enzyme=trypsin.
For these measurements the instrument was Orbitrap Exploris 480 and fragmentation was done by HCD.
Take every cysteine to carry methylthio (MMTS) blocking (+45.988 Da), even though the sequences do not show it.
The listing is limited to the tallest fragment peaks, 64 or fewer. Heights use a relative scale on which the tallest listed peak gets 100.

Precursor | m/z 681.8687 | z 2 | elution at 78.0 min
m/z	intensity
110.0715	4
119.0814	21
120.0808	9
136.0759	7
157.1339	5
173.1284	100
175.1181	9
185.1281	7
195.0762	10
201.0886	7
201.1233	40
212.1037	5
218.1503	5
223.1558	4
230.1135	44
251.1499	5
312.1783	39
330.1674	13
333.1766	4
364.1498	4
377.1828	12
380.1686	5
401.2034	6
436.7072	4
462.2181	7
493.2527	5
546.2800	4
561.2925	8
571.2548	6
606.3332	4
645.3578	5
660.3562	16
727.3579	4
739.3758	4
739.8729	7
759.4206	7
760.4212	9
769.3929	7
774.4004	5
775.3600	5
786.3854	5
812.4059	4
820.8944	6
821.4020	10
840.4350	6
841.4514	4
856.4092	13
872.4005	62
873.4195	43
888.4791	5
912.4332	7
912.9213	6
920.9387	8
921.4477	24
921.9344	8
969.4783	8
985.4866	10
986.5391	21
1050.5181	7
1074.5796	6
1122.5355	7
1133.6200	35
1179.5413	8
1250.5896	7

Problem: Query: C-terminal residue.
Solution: K = lysine.

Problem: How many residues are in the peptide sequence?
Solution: Peptide length = 12 residues.

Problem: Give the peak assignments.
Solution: y2 +AK = 218.15, y3 +D = 333.18, y4 +E = 462.22, y5 +V = 561.29, y6 +V = 660.36, y7 +V = 759.42, y9 +LN = 986.54, y10 +F = 1133.62, b2 +TQ = 230.11, b3 +F = 377.18, y2-NH3 = 201.12, b2-H2O = 212.10, Imm-F = 120.08

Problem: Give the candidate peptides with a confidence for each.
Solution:
- TQFLNVVVEDAK, 0.99

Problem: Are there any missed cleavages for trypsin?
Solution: Missed sites: 0.

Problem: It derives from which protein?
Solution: Interferon gamma inducible protein, isoform CRA_a (Ifi47, A6HDU9), residues 409 to 420.

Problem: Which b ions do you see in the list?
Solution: b2 and b3.